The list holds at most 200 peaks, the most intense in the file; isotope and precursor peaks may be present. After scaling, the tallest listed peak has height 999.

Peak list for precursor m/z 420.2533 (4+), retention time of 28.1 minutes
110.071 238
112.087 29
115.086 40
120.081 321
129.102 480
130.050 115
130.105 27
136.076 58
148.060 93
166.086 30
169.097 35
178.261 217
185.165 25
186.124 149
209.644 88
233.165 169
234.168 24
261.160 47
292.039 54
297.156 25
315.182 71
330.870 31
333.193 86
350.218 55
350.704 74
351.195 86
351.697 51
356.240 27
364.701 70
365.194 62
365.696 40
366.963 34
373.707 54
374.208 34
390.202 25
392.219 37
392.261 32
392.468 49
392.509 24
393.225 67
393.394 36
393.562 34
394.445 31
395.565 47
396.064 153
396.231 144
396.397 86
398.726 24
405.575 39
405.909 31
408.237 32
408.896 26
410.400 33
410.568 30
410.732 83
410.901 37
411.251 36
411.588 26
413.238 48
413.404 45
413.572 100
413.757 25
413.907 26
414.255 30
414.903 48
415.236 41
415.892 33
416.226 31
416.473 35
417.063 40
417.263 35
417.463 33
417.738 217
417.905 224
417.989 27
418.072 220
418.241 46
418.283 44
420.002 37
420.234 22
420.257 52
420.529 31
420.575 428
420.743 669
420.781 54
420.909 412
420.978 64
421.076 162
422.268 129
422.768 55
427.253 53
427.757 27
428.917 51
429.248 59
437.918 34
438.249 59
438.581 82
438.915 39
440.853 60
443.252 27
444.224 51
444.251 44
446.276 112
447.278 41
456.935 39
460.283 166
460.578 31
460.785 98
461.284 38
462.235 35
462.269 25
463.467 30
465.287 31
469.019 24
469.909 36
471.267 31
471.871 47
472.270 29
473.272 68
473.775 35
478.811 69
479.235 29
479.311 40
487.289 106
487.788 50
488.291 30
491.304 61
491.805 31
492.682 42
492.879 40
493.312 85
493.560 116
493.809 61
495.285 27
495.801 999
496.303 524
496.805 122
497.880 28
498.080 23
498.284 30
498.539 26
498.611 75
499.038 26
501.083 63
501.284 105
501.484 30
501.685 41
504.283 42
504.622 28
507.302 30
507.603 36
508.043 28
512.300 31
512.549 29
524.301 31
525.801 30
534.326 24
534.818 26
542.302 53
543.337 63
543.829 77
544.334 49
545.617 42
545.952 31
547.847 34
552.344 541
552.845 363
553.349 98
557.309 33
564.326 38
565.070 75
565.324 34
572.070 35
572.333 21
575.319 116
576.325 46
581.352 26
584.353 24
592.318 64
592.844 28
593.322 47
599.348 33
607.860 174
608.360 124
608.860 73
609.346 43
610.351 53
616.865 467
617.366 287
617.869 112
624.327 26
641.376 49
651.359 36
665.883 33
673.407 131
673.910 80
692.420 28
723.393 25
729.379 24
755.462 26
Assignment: GKFIEIAARKKRNF
Match probability: 99%
Modified residues: none; Elemental formula: C77H128N24O18; Calculated mass: 1676.9838 Da; Matched intensity: 38%; Backbone bonds with an ion: 9 of 13; From protein: Heterogeneous nuclear ribonucleoprotein U (HNRNPU, Q00839); Position in protein: 564-577; Species: Homo sapiens; Stretches of unproven order: G1-K2, A8-R9, K11-N13
Explained peaks:
y8^2+	495.80
y9^2+	552.34
y8^2+ iso1	496.30
y10^2+	616.87
y9^2+ iso1	552.85
imm F	120.08
y10^2+ iso1	617.37
y10-18^2+	607.86
y7^2+	460.28
b2	186.12
y11^2+	673.41
y10-18^2+ iso1	608.36
y8^2+ iso2	496.81
b5	575.32
b4	446.28
y10^2+ iso2	617.87
y8-17^2+	487.29
y9^2+ iso2	553.35
y7^2+ iso1	460.79
b3	333.19
y11^2+ iso1	673.91
y9-17^2+	543.83
y10-18^2+ iso2	608.86
b3-18	315.18
b4-17	429.25
IEIA internal	427.25
y8-17^2+ iso1	487.79
y9-17^2+ iso1	544.33
b5 iso1	576.33
a4	418.28
b4 iso1	447.28
y4	564.33
y7^2+ iso2	461.28
b2-17	169.10
b5-18	557.31
y8^3+	330.87
y1	166.09
y8-17^2+ iso2	488.29
imm R-17	112.09
y5	692.42
ARK internal	356.24
FIE internal	390.20

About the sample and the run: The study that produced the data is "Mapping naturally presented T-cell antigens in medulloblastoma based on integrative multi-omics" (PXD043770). Species: Homo sapiens. Sample conditions: material: brain tumor tissue; clinical group: medulloblastoma; extract: HLA class II immunoprecipitation (Tü39 and L243). The workflow contained no protease digestion step. Spectra from Orbitrap Fusion Lumos, fragmentation method HCD.